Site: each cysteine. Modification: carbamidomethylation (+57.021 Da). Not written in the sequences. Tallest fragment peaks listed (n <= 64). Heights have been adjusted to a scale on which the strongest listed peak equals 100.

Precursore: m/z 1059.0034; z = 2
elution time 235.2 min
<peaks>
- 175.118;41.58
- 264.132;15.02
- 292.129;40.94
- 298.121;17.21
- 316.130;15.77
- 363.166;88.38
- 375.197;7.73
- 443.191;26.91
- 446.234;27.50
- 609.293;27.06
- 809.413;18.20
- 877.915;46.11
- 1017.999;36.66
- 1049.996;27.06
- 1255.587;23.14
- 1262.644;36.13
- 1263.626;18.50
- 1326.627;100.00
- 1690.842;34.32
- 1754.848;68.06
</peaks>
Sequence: QYAPMSIADMSLSLYAAER, probability 80% / QYAPMSIADM(+15.99)ALSLYAAER, probability 10%
Measured neutral mass: 2115.992 Da
Fragment ions (first sequence):
- y12, 1326.627
- b3, 363.166
- y16, 1754.848
- y16++, 877.915
- y1, 175.118
- b2, 292.129
- y4, 446.234
- y5, 609.293
- prec-H2O++, 1049.996
- b4-NH3, 443.191
- y11, 1255.587
- y7, 809.413
- internal PMS-H2O, 298.121
- internal PMS, 316.130
- a2, 264.132
- y3, 375.197

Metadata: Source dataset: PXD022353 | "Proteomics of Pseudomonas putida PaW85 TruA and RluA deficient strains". Sample species: Pseudomonas putida KT2440. The sample: strain: PaW85 (KT2440 isogenic); material: whole cells; genotype: truA deletion; medium: M9 glucose + casamino acids; time: mid-log phase. Digested with trypsin. Tandem mass spectra were obtained on LTQ Orbitrap XL.